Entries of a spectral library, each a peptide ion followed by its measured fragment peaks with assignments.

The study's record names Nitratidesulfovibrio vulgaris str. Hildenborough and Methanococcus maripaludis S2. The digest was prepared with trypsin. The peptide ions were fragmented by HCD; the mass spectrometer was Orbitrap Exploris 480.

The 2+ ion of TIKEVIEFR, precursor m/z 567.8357
mz[101.072] = 7
mz[110.072] = 27
mz[120.081] = 16 <imm. F>
mz[129.103] = 100
mz[143.118] = 6
mz[147.114] = 7
mz[175.120] = 21 <y1>
mz[185.166] = 52
mz[187.145] = 76 <a2>
mz[213.162] = 14
mz[214.120] = 14
mz[215.141] = 12 <b2>
mz[217.134] = 16
mz[223.156] = 13
mz[240.136] = 10
mz[245.129] = 7
mz[251.151] = 34
mz[285.156] = 13
mz[288.205] = 32
mz[322.189] = 14 <y2>
mz[332.209] = 18
mz[350.220] = 16
mz[384.227] = 8
mz[411.218] = 22
mz[445.243] = 7
mz[451.233] = 7 <y3>
mz[452.252] = 9 <y7-17(2+)>
mz[456.297] = 6
mz[460.766] = 50 <y7(2+)>
mz[472.278] = 7 <b4>
mz[486.294] = 7
mz[517.305] = 6 <y8(2+)>
mz[518.769] = 11
mz[558.296] = 9
mz[558.804] = 10
mz[559.314] = 13 <p-17(2+)>
mz[562.617] = 17
mz[564.318] = 17 <y4>
mz[649.830] = 24
mz[659.385] = 15
mz[663.386] = 38 <y5>
mz[705.344] = 9
mz[714.352] = 43
mz[733.435] = 6
mz[743.926] = 16
mz[771.413] = 8
mz[779.391] = 9
mz[779.896] = 17
mz[785.456] = 47
mz[787.886] = 77
mz[792.429] = 74 <y6>
mz[794.452] = 12
mz[836.443] = 6
mz[846.406] = 7
mz[884.525] = 23
mz[889.477] = 25
mz[893.477] = 7
mz[920.524] = 64 <y7>
mz[921.516] = 21
mz[921.994] = 10
mz[997.619] = 8
mz[1022.534] = 6
mz[1036.551] = 9
mz[1037.550] = 9
Estimated confidence: firm

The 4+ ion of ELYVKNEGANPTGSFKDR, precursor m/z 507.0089
mz[102.055] = 18 <a1>
mz[129.066] = 6 <int GA>
mz[129.103] = 70
mz[136.076] = 78 <imm. Y>
mz[147.113] = 10
mz[171.114] = 14 <int PT-28>
mz[173.130] = 7
mz[175.120] = 17 <y1>
mz[197.129] = 31
mz[199.109] = 7 <int PT>
mz[215.140] = 49 <a2>
mz[225.124] = 7 <b2-18>
mz[228.172] = 6 <int VK>
mz[235.145] = 20
mz[243.135] = 10 <b2>
mz[244.094] = 6 <int NE>
mz[290.147] = 6 <y2>
mz[303.160] = 11 <y8(3+)>
mz[329.824] = 11
mz[355.189] = 8 <y6(2+)>
mz[372.198] = 6
mz[388.190] = 15 <b3-18>
mz[405.711] = 15 <y7(2+)>
mz[410.704] = 6
mz[418.249] = 6
mz[429.212] = 9 <int KNEG>
mz[429.722] = 6 <b7-18(2+)>
mz[445.231] = 7 <y8-18(2+)>
mz[454.237] = 100 <y8(2+)>
mz[459.268] = 7
mz[473.220] = 14
mz[487.261] = 22 <b4-18>
mz[487.509] = 11
mz[500.249] = 9
mz[501.584] = 7
mz[501.916] = 11
mz[502.249] = 12 <y9-18(2+)>
mz[511.257] = 22 <y9(2+)>
mz[515.248] = 16
mz[540.611] = 8 <y15(3+)>
mz[565.311] = 9 <y4>
mz[575.291] = 12 <y11(2+)>
mz[586.285] = 12
mz[594.965] = 7 <y16(3+)>
mz[595.302] = 8 <y16(3+)+i>
mz[597.263] = 7
mz[614.288] = 13
mz[616.991] = 8
mz[617.327] = 10
mz[631.299] = 5 <y12-17(2+)>
mz[645.835] = 6
mz[649.345] = 19
mz[652.344] = 11 <y5>
mz[696.832] = 15 <y13(2+)>
mz[697.325] = 8
mz[709.365] = 63 <y6>
mz[729.395] = 6 <b6-18>
mz[752.371] = 6 <y14-17(2+)>
mz[760.878] = 10 <y14(2+)>
mz[774.406] = 6
mz[810.414] = 34 <y7>
mz[820.396] = 7
mz[907.467] = 33 <y8>
mz[915.462] = 6 <b8-18>
Estimated confidence: firm